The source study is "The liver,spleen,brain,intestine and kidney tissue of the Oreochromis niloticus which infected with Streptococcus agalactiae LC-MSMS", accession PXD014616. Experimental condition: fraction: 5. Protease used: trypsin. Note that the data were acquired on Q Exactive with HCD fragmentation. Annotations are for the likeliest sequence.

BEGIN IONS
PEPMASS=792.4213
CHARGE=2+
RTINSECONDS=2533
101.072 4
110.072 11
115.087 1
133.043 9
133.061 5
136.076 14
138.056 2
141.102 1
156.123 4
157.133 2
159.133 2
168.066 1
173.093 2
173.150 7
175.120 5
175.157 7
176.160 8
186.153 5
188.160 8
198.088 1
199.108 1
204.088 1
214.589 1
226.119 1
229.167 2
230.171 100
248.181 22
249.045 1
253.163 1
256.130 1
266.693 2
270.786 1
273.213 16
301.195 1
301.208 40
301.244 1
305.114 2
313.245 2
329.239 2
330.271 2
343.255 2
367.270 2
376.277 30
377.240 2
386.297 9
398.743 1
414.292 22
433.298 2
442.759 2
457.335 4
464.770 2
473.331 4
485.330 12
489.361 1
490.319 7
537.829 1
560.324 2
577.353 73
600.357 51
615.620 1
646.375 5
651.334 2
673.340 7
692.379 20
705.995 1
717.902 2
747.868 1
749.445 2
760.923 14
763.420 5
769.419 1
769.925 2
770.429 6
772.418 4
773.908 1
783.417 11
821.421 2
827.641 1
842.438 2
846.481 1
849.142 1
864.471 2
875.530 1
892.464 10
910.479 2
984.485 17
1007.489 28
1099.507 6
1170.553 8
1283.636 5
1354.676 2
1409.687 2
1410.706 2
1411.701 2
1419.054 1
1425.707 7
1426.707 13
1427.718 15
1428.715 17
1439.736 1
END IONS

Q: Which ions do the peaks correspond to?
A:
376.28 → y1 +K(+229.16)
490.32 → y2 +N
577.35 → y3 +S
692.38 → y4 +N(+0.98)
821.42 → y5 +E
984.49 → y6 +Y
1099.51 → y7 +D
1170.55 → y8 +A
1283.64 → y9 +L
301.21 → b1 +(+229.16)-A
414.29 → b2 +L
485.33 → b3 +A
600.36 → b4 +D
763.42 → b5 +Y
892.46 → b6 +E
1007.49 → b7 +N(+0.98)
560.32 → y3-NH3
273.21 → a1
386.30 → a2
457.34 → a3
864.47 → a6
783.42 → prec-H2O(2+)
136.08 → Imm-Y
230.17 → cleaved tag

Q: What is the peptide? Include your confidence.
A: (+229.16)-ALADYEN(+0.98)SNK(+229.16)
Estimated confidence: 99%

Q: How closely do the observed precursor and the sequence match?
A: Calc. m/z 792.4195, error +2.3 ppm.

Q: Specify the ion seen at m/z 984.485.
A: The identity of the m/z 984.485 peak is y6: the last 6 residues (YENSNK), charge 1+.

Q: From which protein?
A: Sorting nexin (SNX5, A0A669DUI0), residues 320 to 329.

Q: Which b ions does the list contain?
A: b1, b2, b3, b4, b5, b6 and b7.